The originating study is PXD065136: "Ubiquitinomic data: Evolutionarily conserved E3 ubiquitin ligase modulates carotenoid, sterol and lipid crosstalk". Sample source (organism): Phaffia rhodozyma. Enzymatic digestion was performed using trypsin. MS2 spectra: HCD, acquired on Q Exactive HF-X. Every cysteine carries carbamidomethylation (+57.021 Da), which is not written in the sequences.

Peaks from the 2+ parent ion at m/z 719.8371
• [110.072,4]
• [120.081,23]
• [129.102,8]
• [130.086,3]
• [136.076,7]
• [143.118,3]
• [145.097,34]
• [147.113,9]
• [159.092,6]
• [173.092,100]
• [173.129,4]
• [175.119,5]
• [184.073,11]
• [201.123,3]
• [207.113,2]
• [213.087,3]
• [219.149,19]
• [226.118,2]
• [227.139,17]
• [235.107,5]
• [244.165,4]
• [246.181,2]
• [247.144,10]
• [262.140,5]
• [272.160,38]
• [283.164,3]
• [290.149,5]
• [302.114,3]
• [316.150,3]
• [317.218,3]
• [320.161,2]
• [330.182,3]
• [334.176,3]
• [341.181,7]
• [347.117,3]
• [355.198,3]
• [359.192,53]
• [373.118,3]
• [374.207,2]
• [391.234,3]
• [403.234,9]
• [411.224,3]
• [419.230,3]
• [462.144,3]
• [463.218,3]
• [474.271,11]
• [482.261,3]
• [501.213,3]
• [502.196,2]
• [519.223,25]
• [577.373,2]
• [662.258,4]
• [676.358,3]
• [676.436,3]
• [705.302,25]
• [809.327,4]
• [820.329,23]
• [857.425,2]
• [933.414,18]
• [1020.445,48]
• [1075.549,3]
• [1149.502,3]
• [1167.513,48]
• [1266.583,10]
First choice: TAVFSLDWCPDK (99%)
Modified residues: only the fixed ones | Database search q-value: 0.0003 | Source protein: Ribosome biogenesis protein ERB1 (ERB1, A0A0F7SWT5) | Position in protein: 533-544 | Taxon: Phaffia rhodozyma | Measured neutral mass: 1437.660 Da | Order not fixed by the main ion series: T1-A2
Fragment ions:
• [110.072,4] <unknown>
• [120.081,23] <imm. F>
• [129.102,8] <y1-H2O>
• [130.086,3] <y1-NH3>
• [136.076,7] <unknown>
• [143.118,3] <unknown>
• [145.097,34] <a2>
• [147.113,9] <y1>
• [159.092,6] <imm. W>
• [173.092,100] <b2>
• [173.129,4] <int SL-CO>
• [175.119,5] <unknown>
• [184.073,11] <unknown>
• [201.123,3] <int SL>
• [207.113,2] <int FS-CO>
• [213.087,3] <int PD>
• [219.149,19] <int VF-CO>
• [226.118,2] <unknown>
• [227.139,17] <unknown>
• [235.107,5] <int FS>
• [244.165,4] <a3>
• [246.181,2] <unknown>
• [247.144,10] <int VF>
• [262.140,5] <y2>
• [272.160,38] <b3>
• [283.164,3] <unknown>
• [290.149,5] <unknown>
• [302.114,3] <int DW>
• [316.150,3] <int SLD>
• [317.218,3] <unknown>
• [320.161,2] <unknown>
• [330.182,3] <unknown>
• [334.176,3] <int VFS>
• [341.181,7] <y3-H2O>
• [347.117,3] <int WC>
• [355.198,3] <unknown>
• [359.192,53] <y3>
• [373.118,3] <int CPD>
• [374.207,2] <unknown>
• [391.234,3] <a4>
• [403.234,9] <unknown>
• [411.224,3] <unknown>
• [419.230,3] <b4>
• [462.144,3] <int DWC>
• [463.218,3] <int FSLD>
• [474.271,11] <unknown>
• [482.261,3] <unknown>
• [501.213,3] <y4-H2O>
• [502.196,2] <y4-NH3>
• [519.223,25] <y4>
• [577.373,2] <unknown>
• [662.258,4] <unknown>
• [676.358,3] <unknown>
• [676.436,3] <unknown>
• [705.302,25] <y5>
• [809.327,4] <unknown>
• [820.329,23] <y6>
• [857.425,2] <unknown>
• [933.414,18] <y7>
• [1020.445,48] <y8>
• [1075.549,3] <unknown>
• [1149.502,3] <y9-H2O>
• [1167.513,48] <y9>
• [1266.583,10] <y10>